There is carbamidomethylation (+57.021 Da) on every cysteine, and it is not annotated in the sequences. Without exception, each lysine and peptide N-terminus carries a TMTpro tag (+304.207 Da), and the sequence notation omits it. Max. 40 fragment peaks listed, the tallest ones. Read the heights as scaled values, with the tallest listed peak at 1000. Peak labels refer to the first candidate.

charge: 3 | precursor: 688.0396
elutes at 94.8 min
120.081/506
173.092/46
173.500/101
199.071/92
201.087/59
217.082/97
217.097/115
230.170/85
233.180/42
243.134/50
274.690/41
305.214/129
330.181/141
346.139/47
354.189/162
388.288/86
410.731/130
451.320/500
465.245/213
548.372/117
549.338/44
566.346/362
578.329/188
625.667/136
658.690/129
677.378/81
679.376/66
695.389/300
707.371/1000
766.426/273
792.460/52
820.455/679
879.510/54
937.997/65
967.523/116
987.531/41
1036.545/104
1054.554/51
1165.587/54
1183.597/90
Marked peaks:
- Imm-F, 120.081
- AE-CO internal, 173.092
- SE-H2O internal, 199.071
- AE internal, 201.087
- SE internal, 217.082
- LE internal, 243.134
- whole tag, 305.214
- y1, 451.320
- b1, 465.245
- y2, 566.346
- b2, 578.329
- y3-H2O, 677.378
- a3, 679.376
- y3, 695.389
- b3, 707.371
- y4, 766.426
- a4, 792.460
- b4, 820.455
- y5, 879.510
- b5, 967.523
- b6-H2O, 1036.545
- b6, 1054.554
- b7-H2O, 1165.587
- b7, 1183.597
Putative peptide: CLELFSELAEDK (99%)
PTMs: only the fixed ones; Molecular formula: C79[13C]14H150N16[15N]4O29S; Matched intensity: 78%; Bond coverage: 11 of 11; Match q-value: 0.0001; From protein: Heat shock protein HSP 90-beta (Hsp90ab1, P34058); Species: Rattus norvegicus; Precursor neutral mass: 2061.097 Da; Residues the ladder does not order: none

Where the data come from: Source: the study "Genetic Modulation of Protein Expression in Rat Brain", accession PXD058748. The origin of the sample is Rattus norvegicus. Sample details: material: whole brain. The digesting enzyme was trypsin. Acquisition: HCD on Orbitrap Fusion.